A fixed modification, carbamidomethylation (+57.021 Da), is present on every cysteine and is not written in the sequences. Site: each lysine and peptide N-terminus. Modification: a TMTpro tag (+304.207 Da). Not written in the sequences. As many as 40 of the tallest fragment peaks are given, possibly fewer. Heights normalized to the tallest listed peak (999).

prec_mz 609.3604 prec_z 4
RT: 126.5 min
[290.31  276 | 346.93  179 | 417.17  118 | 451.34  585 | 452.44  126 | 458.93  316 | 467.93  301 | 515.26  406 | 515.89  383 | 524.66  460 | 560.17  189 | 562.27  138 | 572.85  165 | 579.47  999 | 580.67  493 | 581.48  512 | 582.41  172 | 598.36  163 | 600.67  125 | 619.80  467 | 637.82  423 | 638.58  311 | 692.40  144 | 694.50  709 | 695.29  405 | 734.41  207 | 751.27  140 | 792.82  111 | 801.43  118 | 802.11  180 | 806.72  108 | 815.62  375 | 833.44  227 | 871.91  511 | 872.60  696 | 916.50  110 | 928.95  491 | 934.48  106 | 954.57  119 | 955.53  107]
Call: ENDAVTIQVLNQLIQK 99%
Mods: only the fixed ones
Molecular formula: C95[13C]14H186N24[15N]4O33
Theoretical neutral mass: 2433.4088 Da
Precursor error: +1.5 ppm
Matched intensity: 52%
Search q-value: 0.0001
Source protein: Vacuolar protein sorting-associated protein 35 (Vps35, Q9EQH3)
Protein positions: 734-749
Organism: Mus musculus
Precursor neutral mass: 2433.412 Da
Ions assigned: y2(2+) 290.31, y3(2+) 346.93, y1 451.34, y1 isotope 452.44, y2 579.47, y2 isotope 580.67, b9(2+) 637.82, y3 692.40, y9(2+) or b10(2+) 694.50, b4 734.41, y10(2+) or b11(2+) 751.27, y11(2+) 801.43, b12-H2O(2+) 806.72, b12(2+) 815.62, b5 833.44, b13(2+) 871.91, b6-H2O or y5-NH3 916.50, b14(2+) 928.95, b6 934.48

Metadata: Organism: Mus musculus. Conditions of this sample: material: retina; mixed conditions: nine mouse strains at 4, 12 and 18 months, both sexes, plus pooled carrier channel. The protease here was trypsin. Instrument and fragmentation method: Orbitrap Eclipse, CID. Fragment masses are of low resolution, good to about 0.5 m/z.